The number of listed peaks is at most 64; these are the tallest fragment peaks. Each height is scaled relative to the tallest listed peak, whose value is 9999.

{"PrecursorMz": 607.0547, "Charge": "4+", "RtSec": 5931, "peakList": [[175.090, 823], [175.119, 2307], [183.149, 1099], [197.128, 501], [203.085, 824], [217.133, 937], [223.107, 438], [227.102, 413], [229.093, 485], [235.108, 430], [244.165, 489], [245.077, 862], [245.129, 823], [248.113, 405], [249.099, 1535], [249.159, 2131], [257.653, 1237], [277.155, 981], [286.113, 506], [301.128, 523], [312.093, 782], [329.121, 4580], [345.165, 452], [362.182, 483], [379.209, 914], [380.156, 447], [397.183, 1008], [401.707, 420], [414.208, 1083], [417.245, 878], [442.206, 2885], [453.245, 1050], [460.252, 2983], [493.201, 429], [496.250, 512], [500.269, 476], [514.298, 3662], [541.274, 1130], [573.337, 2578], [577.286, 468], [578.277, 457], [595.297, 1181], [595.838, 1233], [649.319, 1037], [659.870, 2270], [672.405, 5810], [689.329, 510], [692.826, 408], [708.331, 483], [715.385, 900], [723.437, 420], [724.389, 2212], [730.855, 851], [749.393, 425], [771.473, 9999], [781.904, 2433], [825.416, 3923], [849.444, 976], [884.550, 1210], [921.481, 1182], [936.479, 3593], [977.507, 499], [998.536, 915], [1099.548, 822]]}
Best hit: QHLFSYSDEQLRPYFPLER
Confidence: 0.99
Modifications: none
Formula: C112H161N29O32
Monoisotopic mass: 2424.1862 Da
Precursor error: +1.4 ppm
Intensity explained: 30%
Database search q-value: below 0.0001
Protein: oligopeptidase A (NEMVEDRAFT_v1g114762, A7SDW2)
Residues: 351-369
Taxon: Nematostella vectensis
What each peak is: 175.119 is y1; 248.113 is b2-18; 249.099 is b2-17; 257.653 is y4^2; 362.182 is b3-17; 379.209 is b3; 417.245 is y3; 514.298 is y4; 595.297 is b5-18; 595.838 is y9^2; 659.870 is y10^2; 715.385 is y11-18^2; 724.389 is y11^2; 781.904 is y12^2; 825.416 is y13^2; 921.481 is y7

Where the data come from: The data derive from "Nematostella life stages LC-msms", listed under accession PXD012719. This sample is of Nematostella vectensis origin. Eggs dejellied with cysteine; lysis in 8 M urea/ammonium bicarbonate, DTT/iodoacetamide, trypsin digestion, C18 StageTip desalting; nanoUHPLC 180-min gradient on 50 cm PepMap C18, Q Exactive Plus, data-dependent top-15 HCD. The peptides come from proteins digested with trypsin. Fragmentation: HCD.